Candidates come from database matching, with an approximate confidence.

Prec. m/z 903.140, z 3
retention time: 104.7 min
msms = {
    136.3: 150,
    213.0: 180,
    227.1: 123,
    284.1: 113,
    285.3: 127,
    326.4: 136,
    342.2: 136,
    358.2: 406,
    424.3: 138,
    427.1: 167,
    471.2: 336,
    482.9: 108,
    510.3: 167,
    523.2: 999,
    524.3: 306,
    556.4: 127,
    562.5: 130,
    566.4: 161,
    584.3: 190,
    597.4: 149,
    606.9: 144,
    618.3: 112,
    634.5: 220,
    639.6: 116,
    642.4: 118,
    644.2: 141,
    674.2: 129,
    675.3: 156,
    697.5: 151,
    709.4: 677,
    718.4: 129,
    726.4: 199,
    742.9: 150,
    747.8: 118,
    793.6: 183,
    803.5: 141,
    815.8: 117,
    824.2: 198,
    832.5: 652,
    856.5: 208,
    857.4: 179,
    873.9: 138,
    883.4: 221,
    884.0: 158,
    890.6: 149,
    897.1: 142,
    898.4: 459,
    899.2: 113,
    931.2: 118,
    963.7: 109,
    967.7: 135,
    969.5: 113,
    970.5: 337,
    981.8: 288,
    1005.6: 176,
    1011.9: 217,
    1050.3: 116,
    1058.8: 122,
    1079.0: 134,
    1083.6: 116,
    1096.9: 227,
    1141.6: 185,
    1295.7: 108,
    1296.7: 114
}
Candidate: LLDEIYPVTPDPTLGLNFGEPPGPR
Confidence: firm, 99%
Mods: none
Elemental formula: C125H191N29O38
Intensity explained: 37%
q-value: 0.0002
Neutral mass: 2706.398 Da
Stretches of unproven order: L1-D3, Y6-T9, P12-G15, G19-E20, P21-R25
Matched peaks: 523.2 is y5, 709.4 is y7, 856.5 is y8, 970.5 is y9, 1083.6 is y10, 726.4 is y14^2+, 832.5 is y16^2+, 342.2 is b3, 471.2 is b4, 584.3 is b5, 1141.6 is b10, 566.4 is b5-H2O, 556.4 is a5, 524.3 is y5 M+1

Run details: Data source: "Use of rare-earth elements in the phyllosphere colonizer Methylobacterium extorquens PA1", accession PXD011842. This sample is of Methylorubrum extorquens PA1 origin. The sample was digested using trypsin. Mass spectrometer Orbitrap Fusion, fragmentation HCD. Expect fragment mass errors of up to 0.5 m/z.